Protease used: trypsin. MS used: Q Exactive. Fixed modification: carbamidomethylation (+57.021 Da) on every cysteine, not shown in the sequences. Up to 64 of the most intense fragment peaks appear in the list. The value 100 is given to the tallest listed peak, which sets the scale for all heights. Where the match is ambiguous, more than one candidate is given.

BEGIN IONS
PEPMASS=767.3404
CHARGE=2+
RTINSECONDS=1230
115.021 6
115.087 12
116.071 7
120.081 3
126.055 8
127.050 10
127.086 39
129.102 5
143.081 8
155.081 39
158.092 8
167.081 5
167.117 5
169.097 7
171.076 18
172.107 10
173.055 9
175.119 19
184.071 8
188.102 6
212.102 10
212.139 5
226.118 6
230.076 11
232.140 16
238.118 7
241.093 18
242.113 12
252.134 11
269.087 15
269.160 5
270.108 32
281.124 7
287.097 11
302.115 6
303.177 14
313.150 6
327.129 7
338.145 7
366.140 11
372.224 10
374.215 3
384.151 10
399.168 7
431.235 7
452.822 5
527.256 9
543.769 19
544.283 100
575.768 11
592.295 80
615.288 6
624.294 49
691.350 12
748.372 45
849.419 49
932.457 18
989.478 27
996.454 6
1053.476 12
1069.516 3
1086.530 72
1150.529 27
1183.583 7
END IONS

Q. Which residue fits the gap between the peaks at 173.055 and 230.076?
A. It works out to 57.021, which fits glycine (G) (residue mass 57.021).

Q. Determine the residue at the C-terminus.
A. Arginine, i.e. R.

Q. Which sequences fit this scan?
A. GDGGPPGM(ox)TGFP(ox)GAAGR - good, 85%; other - speculative, 15%

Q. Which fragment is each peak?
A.
115.087: int. AA-CO
120.081: immonium F
127.086: int. GP-CO
143.081: int. AA
155.081: int. GP
158.092: y1-NH3
171.076: int. P(ox)G
173.055: b2
175.119: y1
212.102: int. GGP
230.076: b3
232.140: y2
242.113: int. P(ox)GA
252.134: int. GPP
269.087: b4-H2O
287.097: b4
302.115: int. PGM(ox)
303.177: y3
313.150: int. P(ox)GAA
327.129: int. DGGP
366.140: b5-H2O
374.215: y4
384.151: b5
399.168: int. PPGM(ox)
431.235: y5
527.256: y6-NH3
543.769: y12-CH4SO 2+
544.283: y6
575.768: y12 2+
592.295: y13-CH4SO 2+
615.288: y13-H2O 2+
624.294: y13 2+
691.350: y7
748.372: y8
849.419: y9
932.457: y10-CH4SO
989.478: y11-CH4SO
996.454: y10
1053.476: y11
1086.530: y12-CH4SO
1150.529: y12
1183.583: y13-CH4SO

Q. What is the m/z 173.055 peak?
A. Identity of m/z 173.055: b2 - the first 2 residues (GD), charge 1+.

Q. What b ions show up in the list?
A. b2, b3, b4 and b5.

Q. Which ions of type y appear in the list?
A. y1, y2, y3, y4, y5, y6, y7, y8, y9, y10, y11, y12 and y13.

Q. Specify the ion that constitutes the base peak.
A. For m/z 544.283, the assignment is y6: the last 6 residues (PGAAGR), charge 1+.